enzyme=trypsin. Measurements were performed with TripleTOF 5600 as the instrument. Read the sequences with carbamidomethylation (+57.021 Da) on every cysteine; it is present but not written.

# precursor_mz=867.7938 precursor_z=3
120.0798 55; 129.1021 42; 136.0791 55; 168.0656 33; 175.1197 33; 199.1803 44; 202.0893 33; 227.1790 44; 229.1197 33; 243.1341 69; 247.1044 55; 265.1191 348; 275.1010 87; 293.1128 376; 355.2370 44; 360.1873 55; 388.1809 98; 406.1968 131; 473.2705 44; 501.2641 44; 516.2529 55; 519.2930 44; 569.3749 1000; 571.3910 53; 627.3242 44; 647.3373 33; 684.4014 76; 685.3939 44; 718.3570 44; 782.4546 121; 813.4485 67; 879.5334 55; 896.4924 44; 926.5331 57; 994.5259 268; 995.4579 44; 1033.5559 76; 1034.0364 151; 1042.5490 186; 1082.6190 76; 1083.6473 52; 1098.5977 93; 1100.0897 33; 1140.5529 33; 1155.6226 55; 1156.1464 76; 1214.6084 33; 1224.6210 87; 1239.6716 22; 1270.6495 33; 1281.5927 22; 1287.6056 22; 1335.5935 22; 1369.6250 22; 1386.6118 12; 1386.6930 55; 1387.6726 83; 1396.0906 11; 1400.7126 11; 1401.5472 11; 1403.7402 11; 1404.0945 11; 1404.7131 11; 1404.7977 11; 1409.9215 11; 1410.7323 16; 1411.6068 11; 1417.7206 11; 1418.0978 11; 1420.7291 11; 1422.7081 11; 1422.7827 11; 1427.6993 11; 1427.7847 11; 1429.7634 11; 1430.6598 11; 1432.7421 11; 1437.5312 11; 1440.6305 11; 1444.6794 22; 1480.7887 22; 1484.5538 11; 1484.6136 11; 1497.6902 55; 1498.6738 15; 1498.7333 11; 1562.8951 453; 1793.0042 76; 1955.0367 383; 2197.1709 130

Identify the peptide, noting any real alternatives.
EYLLQYNDPNRLGVIEDPALIR - confident

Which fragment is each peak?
{"175.1197": "y1", "243.1341": "internal IE", "265.1191": "a2", "275.1010": "b2-H2O", "293.1128": "b2", "388.1809": "b3-H2O", "406.1968": "b3", "501.2641": "b4-H2O", "569.3749": "y5", "647.3373": "b5", "684.4014": "y6", "813.4485": "y7", "896.4924": "y16++", "926.5331": "y8", "1082.6190": "y10", "1098.5977": "y19++", "1562.8951": "y14", "1955.0367": "y17"}

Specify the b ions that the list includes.
b2, b3 and b5.